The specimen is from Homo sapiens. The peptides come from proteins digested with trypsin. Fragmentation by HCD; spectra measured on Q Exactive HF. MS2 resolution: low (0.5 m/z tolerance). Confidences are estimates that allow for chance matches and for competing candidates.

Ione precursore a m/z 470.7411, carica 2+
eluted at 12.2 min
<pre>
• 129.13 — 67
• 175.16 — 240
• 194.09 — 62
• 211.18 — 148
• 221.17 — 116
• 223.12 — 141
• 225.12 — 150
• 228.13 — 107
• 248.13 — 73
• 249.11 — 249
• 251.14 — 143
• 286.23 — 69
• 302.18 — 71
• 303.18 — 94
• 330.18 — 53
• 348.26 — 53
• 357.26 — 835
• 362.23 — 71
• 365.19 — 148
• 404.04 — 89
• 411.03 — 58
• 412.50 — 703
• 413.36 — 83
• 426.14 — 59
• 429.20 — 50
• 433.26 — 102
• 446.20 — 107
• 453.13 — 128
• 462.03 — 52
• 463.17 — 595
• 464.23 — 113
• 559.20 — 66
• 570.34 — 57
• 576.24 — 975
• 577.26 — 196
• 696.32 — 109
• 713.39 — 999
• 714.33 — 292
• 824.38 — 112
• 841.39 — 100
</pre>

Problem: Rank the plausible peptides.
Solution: VQHLC[Carbamidomethyl]QR
Assignment confidence: secure, 99%

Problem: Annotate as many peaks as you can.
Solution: {"y1": 175.16, "y2": 303.18, "y3": 463.17, "y4": 576.24, "y5": 713.39, "y5^2": 357.26, "y6": 841.39, "b2": 228.13, "b3": 365.19, "y2-17": 286.23, "y3-17": 446.20, "y4-17": 559.20, "y5-17": 696.32, "y6-17": 824.38, "b2-17": 211.18, "b3-17": 348.26, "y3+i": 464.23, "y4+i": 577.26, "y5+i": 714.33}

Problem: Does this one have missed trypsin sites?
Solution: None.

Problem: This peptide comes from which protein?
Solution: Protein THEM6 (THEM6, Q8WUY1), residues 164 to 170.

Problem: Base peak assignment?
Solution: The peak at m/z 713.39 is assigned to y5, which represents the last 5 residues (HLCQR), charge 1+.

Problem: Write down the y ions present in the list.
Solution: y1, y2, y3, y4, y5 and y6.